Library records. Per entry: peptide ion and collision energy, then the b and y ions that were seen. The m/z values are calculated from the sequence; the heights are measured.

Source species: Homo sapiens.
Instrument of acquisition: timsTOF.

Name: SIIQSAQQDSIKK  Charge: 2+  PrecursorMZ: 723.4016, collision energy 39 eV
    314.207,100 [b3]
    590.351,75 [y5]
    917.505,75 [y8]
    846.468,58 [y7]
    475.324,57 [y4]
    718.409,54 [y6]
    1004.537,50 [y9]
    275.208,45 [y2]
    529.298,40 [b5]
    1132.596,27 [y10]
    442.266,23 [b4]
    1245.680,10 [y11]
    728.394,8 [b7]

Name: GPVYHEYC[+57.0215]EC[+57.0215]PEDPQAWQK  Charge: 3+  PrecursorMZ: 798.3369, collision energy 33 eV
    549.764,100 [y9(2+)]
    379.203,60 [y6(2+)]
    568.229,55 [b9(2+)]
    648.245,45 [b10(2+)]
    629.780,44 [y10(2+)]
    920.369,34 [y14(2+)]
    1059.920,34 [b17(2+)]
    761.292,34 [b12(2+)]
    757.399,32 [y6]
    694.301,30 [y11(2+)]
    872.426,30 [y7]
    846.378,28 [b7]
    1006.409,28 [b8]
    503.708,27 [b8(2+)]
    1135.451,27 [b9]
    1070.430,26 [y16(2+)]
    818.806,26 [b13(2+)]
    683.315,25 [b6]
    436.717,24 [y7(2+)]
    461.251,24 [y3]
    1001.469,24 [y8]
    1098.521,24 [y9]
    988.899,23 [y15(2+)]
    1258.552,21 [y10]
    532.288,20 [y4]
    774.316,20 [y12(2+)]
    554.272,18 [b5]
    1123.949,18 [b18(2+)]
    931.361,13 [b15(2+)]
    966.880,8 [b16(2+)]
    1295.482,8 [b10]
    660.346,4 [y5]

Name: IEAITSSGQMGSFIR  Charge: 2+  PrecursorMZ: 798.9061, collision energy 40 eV
    243.134,100 [b2]
    435.271,74 [y3]
    314.171,69 [b3]
    1170.557,67 [y11]
    710.365,61 [y6]
    895.445,56 [y8]
    579.325,54 [y5]
    427.255,54 [b4]
    982.477,51 [y9]
    528.303,46 [b5]
    522.303,40 [y4]
    1283.641,25 [y12]
    1354.678,17 [y13]
    838.424,16 [y7]
    1069.510,13 [y10]

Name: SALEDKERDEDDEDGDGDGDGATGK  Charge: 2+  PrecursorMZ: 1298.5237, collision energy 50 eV
    777.337,100 [y9]
    433.241,93 [y5]
    605.289,87 [y7]
    949.386,80 [y11]
    1064.413,78 [y12]
    1193.455,43 [y13]

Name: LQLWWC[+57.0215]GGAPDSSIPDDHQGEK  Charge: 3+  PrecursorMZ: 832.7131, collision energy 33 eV
    242.150,100 [b2]
    712.818,90 [y13(2+)]
    885.373,90 [y17(2+)]
    463.204,87 [y8(2+)]
    541.313,87 [b4]
    1127.995,86 [y20(2+)]
    333.177,85 [y3]
    727.393,85 [b5]
    1125.517,82 [y10]
    1001.466,81 [b8]
    805.358,74 [y16(2+)]
    355.234,70 [b3]
    1071.453,57 [y19(2+)]
    887.423,52 [b6]
    978.413,52 [y18(2+)]
    925.401,42 [y8]
    1072.503,42 [b9]
    828.348,28 [y7]
    713.321,12 [y6]
    1424.629,12 [y13]

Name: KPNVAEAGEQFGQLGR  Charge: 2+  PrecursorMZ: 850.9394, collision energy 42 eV
    510.303,100 [b5]
    1262.612,97 [y12]
    991.496,83 [y9]
    439.266,77 [b4]
    896.447,73 [b9]
    677.373,72 [y6]
    639.346,53 [b6]
    530.305,51 [y5]
    767.405,33 [b8]
    1171.574,32 [b11]

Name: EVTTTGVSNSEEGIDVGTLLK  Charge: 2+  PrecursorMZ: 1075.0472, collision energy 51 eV
    688.351,100 [b7]
    630.419,99 [y6]
    745.445,93 [y7]
    915.551,83 [y9]
    531.350,77 [y5]
    1461.743,74 [y14]
    775.383,67 [b8]
    858.529,59 [y8]
    1260.668,56 [y12]
    589.283,40 [b6]

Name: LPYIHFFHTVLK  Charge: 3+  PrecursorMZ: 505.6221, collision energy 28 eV
    514.787,100 [y8(2+)]
    652.861,73 [y10(2+)]
    260.197,65 [y2]
    628.335,52 [b10(2+)]
    701.388,46 [y11(2+)]
    359.265,42 [y3]
    624.350,40 [b5]
    446.258,38 [y7(2+)]
    374.207,32 [b3]
    487.292,28 [b4]
    891.509,26 [y7]
    744.440,18 [y6]
    597.372,13 [y5]
    1028.568,11 [y8]

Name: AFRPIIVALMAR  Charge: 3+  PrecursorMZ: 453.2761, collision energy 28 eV
    561.318,100 [y5]
    585.351,81 [b5]
    490.281,71 [y4]
    472.267,62 [b4]
    660.386,58 [y6]
    570.358,53 [y10(2+)]
    698.435,48 [b6]
    377.197,44 [y3]
    797.503,38 [b7]
    868.540,36 [b8]

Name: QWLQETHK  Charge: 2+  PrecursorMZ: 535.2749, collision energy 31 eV
    685.330,100 [b5]
    284.172,89 [y2]
    755.405,71 [y6]
    642.321,69 [y5]
    428.229,65 [b3]
    385.219,41 [y3]
    941.484,35 [y7]
    514.262,20 [y4]
    923.437,15 [b7]

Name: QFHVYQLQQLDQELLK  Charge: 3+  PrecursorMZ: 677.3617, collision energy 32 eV
    678.380,100 [y11(2+)]
    413.193,90 [b3]
    512.262,77 [b4]
    803.383,74 [b6]
    373.281,73 [y3]
    502.324,71 [y4]
    458.737,69 [b7(2+)]
    745.409,59 [y6]
    951.510,52 [y15(2+)]
    986.552,40 [y8]
    675.325,31 [b5]
    630.382,9 [y5]
    916.468,9 [b7]